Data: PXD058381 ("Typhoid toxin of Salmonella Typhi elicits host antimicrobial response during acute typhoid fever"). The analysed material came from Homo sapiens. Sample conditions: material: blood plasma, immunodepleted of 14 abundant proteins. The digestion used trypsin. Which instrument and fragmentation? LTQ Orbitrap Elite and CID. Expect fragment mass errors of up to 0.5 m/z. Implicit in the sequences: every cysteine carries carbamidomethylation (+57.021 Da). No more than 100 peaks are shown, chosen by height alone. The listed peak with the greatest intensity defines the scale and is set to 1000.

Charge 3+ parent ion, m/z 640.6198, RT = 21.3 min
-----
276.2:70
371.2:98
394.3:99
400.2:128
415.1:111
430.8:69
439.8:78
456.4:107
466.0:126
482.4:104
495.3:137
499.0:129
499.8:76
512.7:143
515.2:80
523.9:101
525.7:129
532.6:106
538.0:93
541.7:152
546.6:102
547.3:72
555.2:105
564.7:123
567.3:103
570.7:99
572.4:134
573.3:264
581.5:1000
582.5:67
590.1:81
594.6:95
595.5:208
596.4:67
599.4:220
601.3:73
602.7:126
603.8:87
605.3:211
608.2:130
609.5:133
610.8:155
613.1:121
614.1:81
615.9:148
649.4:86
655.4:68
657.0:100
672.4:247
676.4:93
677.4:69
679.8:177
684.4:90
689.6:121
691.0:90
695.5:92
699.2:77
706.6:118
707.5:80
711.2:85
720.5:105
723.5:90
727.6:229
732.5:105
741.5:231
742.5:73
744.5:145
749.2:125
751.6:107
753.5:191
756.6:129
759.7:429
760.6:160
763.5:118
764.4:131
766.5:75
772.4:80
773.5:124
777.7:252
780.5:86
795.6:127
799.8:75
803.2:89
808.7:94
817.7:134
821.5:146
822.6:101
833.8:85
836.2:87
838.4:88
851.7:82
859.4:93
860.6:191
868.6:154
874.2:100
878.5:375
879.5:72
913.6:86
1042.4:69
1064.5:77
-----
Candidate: LATEEQSPGEGDGNCVTR, probability 99%
Modifications: only the fixed ones
Monoisotopic mass: 1918.8327 Da
Mass error: +2.5 ppm
Share of listed intensity explained: 28%
Bond coverage: 11 of 17
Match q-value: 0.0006
Protein: Ceruloplasmin (CP, P00450)
Organism: Homo sapiens
Marked peaks: 276.2 (y2) | 439.8 (y8²⁺) | 581.5 (y11²⁺) | 649.4 (y5) | 655.4 (b6-NH3) | 672.4 (b6) | 741.5 (b7-H2O) | 753.5 (y14²⁺) | 759.7 (b7) | 760.6 (b7 isotope) | 773.5 (b15²⁺) | 821.5 (y7) | 868.6 (y16²⁺) | 878.5 (y8) | 879.5 (y8 isotope) | 913.6 (b9) | 1042.4 (b10) | 1064.5 (y10)